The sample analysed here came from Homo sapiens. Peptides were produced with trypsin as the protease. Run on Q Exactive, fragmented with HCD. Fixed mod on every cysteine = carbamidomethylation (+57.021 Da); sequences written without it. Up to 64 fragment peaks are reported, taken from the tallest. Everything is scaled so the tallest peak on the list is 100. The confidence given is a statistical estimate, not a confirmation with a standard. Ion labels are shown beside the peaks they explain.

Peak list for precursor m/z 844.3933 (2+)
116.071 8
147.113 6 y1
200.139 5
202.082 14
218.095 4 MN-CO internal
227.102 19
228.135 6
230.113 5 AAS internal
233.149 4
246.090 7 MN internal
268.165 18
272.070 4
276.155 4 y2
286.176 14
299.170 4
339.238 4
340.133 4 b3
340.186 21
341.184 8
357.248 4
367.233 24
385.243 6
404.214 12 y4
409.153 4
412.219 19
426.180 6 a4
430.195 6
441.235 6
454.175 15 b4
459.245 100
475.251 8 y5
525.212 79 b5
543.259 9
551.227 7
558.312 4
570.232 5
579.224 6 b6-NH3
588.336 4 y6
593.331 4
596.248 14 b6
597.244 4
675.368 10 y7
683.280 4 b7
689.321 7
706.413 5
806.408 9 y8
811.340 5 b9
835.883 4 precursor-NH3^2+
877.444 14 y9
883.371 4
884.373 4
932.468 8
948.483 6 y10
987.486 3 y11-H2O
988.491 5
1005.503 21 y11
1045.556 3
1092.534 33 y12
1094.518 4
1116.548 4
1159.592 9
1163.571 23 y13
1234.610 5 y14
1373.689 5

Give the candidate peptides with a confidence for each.
(-17.03)-QPMNAASGAAMSLAGAEK (prob. 0.99)
Probably mixed in: SNIDVNINSQEEVVK [z=2] - 202.082: b2, 430.195: b4, 932.468: y8, 1045.556: y9, 1159.592: y10, 1373.689: y12